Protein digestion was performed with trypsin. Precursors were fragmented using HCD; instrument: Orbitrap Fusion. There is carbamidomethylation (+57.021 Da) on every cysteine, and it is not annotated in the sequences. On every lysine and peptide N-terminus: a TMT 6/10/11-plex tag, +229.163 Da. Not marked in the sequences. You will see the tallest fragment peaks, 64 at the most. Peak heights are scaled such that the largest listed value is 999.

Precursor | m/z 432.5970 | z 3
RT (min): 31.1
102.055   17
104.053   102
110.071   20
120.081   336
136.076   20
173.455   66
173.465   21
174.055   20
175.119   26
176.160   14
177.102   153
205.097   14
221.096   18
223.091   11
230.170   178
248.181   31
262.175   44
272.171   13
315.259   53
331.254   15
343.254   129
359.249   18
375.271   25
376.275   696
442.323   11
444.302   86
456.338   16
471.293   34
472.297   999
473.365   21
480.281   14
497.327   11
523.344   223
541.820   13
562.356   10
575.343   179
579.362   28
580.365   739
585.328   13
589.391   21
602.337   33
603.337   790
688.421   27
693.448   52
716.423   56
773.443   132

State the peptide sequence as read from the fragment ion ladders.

The 3+ precursor at m/z 432.5970 corresponds to a neutral mass of 1294.769 Da.

The y-ion series, read from the C-terminus, with a start of 19.018 (water plus a proton):
y1 376.275: +357.257 = K(+229.16)
y2 523.344: +147.069 = F
y3 580.365: +57.021 = G
y4 693.448: +113.083 = L/I
Between the last y ion and the whole peptide (MH+): 602.33 = a stretch of undetermined residues

b fragments, read from the N-terminus, starting with one proton (1.007):
b1 343.254: +342.247 = L/I with the terminal +229.16
b2 472.297: +129.043 = E
b3 603.337: +131.040 = M
b4 716.423: +113.086 = L/I
b5 773.443: +57.020 = G
Subtracting water and the last b ion from MH+: 504.32 = tentatively F + K(+229.16), order unknown

Record: peptide LEMIGFK, matched; mass 1294.772 Da, calculated. These steps cannot tell L from I.

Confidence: near certain
Fragment matches:
- y_1, 376.275
- y_2, 523.344
- y_2^2, 262.175
- y_3, 580.365
- y_4, 693.448
- b_1, 343.254
- b_2, 472.297
- b_3, 603.337
- b_4, 716.423
- b_5, 773.443
- y_1-NH3, 359.249
- y_3-H2O, 562.356
- b_3-H2O, 585.328
- a_1, 315.259
- a_2, 444.302
- a_3, 575.343
- internal GF-CO, 177.102
- internal GF, 205.097
- immonium E, 102.055
- immonium M, 104.053
- immonium F, 120.081
- cleaved tag, 230.170